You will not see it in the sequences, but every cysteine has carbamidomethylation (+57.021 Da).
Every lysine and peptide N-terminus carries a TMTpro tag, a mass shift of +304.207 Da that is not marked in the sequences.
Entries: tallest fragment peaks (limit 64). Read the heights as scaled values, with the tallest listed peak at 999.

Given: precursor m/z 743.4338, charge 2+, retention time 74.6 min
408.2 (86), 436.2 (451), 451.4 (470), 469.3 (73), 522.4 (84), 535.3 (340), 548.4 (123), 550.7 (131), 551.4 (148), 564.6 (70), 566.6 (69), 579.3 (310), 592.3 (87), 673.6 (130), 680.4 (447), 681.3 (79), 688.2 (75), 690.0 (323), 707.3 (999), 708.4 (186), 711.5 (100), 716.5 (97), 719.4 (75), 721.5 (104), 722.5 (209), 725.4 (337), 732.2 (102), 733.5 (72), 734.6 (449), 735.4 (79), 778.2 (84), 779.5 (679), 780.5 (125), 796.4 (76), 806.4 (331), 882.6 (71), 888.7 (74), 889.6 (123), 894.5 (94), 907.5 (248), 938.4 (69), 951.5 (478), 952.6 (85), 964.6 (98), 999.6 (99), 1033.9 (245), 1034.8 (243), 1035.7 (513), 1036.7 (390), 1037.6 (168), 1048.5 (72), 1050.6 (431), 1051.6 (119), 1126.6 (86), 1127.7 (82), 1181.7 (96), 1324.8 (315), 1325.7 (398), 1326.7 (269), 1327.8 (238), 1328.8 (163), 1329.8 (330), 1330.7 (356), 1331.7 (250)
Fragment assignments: 408.2: a1; 436.2: b1; 451.4: y1; 522.4: y2; 535.3: b2; 579.3: y3; 592.3: b3; 680.4: y4; 681.3: y4 iso1; 707.3: b4; 708.4: b4 iso1; 734.6: precursor-H2O²⁺; 779.5: y5; 780.5: y5 iso1; 806.4: b5; 894.5: y6; 907.5: b6; 951.5: y7; 952.6: y7 iso1; 964.6: b7; 1050.6: y8; 1051.6: y8 iso1
Possible identities: {"MVGDVTGAK": "99%"}
Theoretical neutral mass: 1484.8518 Da
Mass error: +0.8 ppm
Backbone bonds with an ion: 8 of 8
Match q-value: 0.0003
From protein: RCG47484, isoform CRA_a (Ifitm1, A6HXM4)
Position in protein: 68-76
Measured neutral mass: 1484.853 Da
Order not shown by the fragments: none

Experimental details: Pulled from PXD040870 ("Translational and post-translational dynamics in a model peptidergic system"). organism=Rattus norvegicus. Conditions of this sample: strain: Sprague Dawley; material: supraoptic nucleus (neuronal cell bodies); group: treatments mixed within TMT plex: control and 48 h water deprivation; fraction: 12. Enzyme used for proteolysis: trypsin. Instrument = Orbitrap Fusion Lumos; fragmentation = CID. Fragment masses are of low resolution, good to about 0.5 m/z.